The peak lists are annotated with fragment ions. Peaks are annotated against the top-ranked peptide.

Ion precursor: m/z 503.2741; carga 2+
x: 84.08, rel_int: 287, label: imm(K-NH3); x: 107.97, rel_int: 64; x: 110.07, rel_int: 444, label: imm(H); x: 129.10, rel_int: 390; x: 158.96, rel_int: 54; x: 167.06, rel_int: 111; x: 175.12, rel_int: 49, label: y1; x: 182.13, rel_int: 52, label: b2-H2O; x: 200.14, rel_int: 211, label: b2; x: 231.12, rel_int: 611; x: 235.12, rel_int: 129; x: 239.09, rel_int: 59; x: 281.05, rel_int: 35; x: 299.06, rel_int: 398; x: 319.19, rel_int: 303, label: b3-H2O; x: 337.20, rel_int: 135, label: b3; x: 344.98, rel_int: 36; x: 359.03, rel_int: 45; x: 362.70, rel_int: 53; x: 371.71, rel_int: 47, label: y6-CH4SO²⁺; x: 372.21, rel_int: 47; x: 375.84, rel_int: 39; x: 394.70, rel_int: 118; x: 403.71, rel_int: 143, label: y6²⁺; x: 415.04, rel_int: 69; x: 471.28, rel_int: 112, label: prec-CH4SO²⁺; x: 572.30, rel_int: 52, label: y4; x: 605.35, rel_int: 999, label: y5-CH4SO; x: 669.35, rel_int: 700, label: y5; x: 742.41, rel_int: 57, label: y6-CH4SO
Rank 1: AKHPHLM(+15.99)R (high, 99%)
Precursor error: -0.2 ppm
Share of listed intensity explained: 61%
Cleavages seen: 4 of 7
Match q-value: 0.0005
Neutral mass: 1004.534 Da
Order taken from the database: A1-K2, H5-M7

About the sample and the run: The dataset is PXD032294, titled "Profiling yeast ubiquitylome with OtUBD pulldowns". Species sampled: Saccharomyces cerevisiae. Cleaved with trypsin. Instrument used: Q Exactive.